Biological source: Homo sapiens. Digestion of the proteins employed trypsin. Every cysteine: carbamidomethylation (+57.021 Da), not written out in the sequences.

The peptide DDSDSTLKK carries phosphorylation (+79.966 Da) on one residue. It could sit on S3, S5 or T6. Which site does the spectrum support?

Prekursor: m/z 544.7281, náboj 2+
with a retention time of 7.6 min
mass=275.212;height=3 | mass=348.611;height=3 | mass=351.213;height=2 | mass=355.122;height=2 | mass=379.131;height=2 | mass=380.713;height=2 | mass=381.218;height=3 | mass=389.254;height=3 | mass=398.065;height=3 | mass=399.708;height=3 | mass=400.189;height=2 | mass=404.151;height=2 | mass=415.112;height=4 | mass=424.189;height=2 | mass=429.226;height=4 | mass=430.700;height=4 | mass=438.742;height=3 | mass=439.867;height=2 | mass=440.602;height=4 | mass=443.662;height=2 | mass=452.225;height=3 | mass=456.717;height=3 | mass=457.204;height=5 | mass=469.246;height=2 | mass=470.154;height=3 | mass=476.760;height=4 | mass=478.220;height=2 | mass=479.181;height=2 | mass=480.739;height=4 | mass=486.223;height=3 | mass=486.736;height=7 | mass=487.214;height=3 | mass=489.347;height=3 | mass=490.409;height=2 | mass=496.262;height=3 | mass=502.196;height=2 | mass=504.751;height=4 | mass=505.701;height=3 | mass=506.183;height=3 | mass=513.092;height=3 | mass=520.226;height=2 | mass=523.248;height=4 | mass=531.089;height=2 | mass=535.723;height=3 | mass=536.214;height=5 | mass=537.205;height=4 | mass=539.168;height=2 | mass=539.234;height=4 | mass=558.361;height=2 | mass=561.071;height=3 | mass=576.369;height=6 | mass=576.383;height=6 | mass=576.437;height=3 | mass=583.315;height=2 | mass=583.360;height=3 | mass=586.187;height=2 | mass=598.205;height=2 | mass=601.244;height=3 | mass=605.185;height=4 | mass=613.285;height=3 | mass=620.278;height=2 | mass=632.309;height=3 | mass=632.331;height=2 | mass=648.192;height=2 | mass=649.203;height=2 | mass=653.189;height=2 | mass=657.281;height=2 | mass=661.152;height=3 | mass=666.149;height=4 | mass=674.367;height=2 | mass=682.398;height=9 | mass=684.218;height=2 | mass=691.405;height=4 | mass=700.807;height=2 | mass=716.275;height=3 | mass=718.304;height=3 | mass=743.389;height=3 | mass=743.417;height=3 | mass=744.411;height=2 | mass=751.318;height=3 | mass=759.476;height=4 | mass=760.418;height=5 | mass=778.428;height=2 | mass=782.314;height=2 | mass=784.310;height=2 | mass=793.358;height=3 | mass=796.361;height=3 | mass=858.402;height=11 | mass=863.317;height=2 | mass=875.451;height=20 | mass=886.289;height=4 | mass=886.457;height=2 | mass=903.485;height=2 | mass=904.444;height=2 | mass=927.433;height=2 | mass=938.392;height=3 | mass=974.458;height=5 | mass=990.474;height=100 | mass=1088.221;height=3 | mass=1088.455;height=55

The modification lies on S3, hence DDS[+79.9663]DSTLKK. There is a fit between b4 at 513.092, y5 at 576.369 and y6 at 691.405 and S3, and none between b4 at 513.092, y5 at 576.369 and y6 at 691.405 and S5. Placement on S3 fits y4 at 489.347, y5 at 576.369 and y6 at 691.405; placement on T6 does not.

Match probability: 99%
What each peak is:
m/z 275.212: y2 +KK
m/z 489.347: y4 +TL
m/z 576.369: y5 +S
m/z 691.405: y6 +D
m/z 858.402: y7 +S[+79.9663]
m/z 487.214: y8 2+ +D
m/z 398.065: b3 +DDS[+79.9663]
m/z 513.092: b4 +D
m/z 558.361: y5-H2O
m/z 674.367: y6-NH3
m/z 760.418: y7-H3PO4
m/z 380.713: y7-H3PO4 2+
m/z 875.451: y8-H3PO4
m/z 478.220: y8-H2O 2+
m/z 415.112: b4-H3PO4
m/z 716.275: b7-H3PO4
m/z 535.723: p-H2O 2+
m/z 536.214: p-NH3 2+
m/z 1088.455: p